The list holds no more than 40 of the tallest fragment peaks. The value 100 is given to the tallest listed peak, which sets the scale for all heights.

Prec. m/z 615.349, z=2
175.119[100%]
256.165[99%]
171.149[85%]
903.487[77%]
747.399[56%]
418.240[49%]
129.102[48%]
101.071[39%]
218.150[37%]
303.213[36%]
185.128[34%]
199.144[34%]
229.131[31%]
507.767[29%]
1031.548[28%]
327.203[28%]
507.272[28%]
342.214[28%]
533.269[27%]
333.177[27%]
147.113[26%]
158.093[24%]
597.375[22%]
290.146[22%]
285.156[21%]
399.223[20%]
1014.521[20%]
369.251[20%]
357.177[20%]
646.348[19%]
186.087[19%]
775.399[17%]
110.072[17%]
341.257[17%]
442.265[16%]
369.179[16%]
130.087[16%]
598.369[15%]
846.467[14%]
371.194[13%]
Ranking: {"VVQGVTIDDRK": "99%"}
Elemental formula: C52H92N16O18
Monoisotopic mass: 1228.6776 Da
Source protein: FK506-binding protein 4 (fkr-4, Q7SCN0)
Protein positions: 361-371
Precursor neutral mass: 1228.683 Da
Labelled peaks: [(147.113, "y1+"), (303.213, "y2+"), (418.240, "y3+"), (533.269, "y4+"), (646.348, "y5+"), (747.399, "y6+"), (846.467, "y7+"), (903.487, "y8+"), (1031.548, "y9+"), (199.144, "b2+"), (327.203, "b3+"), (129.102, "y1-H2O+"), (130.087, "y1-NH3+"), (1014.521, "y9-NH3+"), (507.272, "y9-H2O++"), (507.767, "y9-NH3++"), (171.149, "a2+"), (158.093, "internal QG-CO"), (186.087, "internal QG"), (285.156, "internal VQG"), (101.071, "Q immonium")]

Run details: The biological material was derived from Neurospora crassa. The sample: strain: FGSC 2489; genotype: wild type; medium: Vogel's salts, pre-grown on 2% sucrose; treatment: glucomannodextrins; dose: 2 mM; time: 2 minute. Digestion was done with trypsin. For these measurements the instrument was Q Exactive.